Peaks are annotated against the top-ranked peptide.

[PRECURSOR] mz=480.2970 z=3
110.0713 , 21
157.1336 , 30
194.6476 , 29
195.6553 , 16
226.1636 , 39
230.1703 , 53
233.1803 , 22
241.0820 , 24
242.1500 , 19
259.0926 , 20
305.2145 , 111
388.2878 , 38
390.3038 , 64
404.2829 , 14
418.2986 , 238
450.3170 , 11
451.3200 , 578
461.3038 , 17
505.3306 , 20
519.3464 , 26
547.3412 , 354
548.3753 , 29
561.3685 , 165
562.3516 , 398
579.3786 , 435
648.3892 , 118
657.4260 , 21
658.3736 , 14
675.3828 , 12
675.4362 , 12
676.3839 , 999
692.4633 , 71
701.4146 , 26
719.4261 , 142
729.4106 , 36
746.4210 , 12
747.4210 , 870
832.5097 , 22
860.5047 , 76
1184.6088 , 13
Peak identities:
  451.3200 y1+
  226.1636 y1++
  579.3786 y2+
  692.4633 y3+
  418.2986 b1+
  547.3412 b2+
  676.3839 b3+
  747.4210 b4+
  860.5047 b5+
  561.3685 y2-H2O+
  562.3516 y2-NH3+
  675.4362 y3-NH3+
  658.3736 b3-H2O+
  729.4106 b4-H2O+
  390.3038 a1+
  519.3464 a2+
  648.3892 a3+
  719.4261 a4+
  832.5097 a5+
  241.0820 int EE-H2O
  242.1500 int LQ
  259.0926 int EE
  305.2145 cleaved tag
Assignment: (tmtpro)-LEEALQK(tmtpro) [60%]; else (tmtpro)-IEEALQK(tmtpro) [35%]
The I/L forms fit the peaks equally well.
Measured neutral mass: 1437.869 Da

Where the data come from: Sample organism: Rattus norvegicus. Recorded for this sample: material: hippocampus; time: young adult (8 weeks old at start); tmt mix: ethanol gavage and water gavage rats; fraction: 2. Protein digestion was performed with trypsin. The experiment used Q Exactive HF as its mass spectrometer.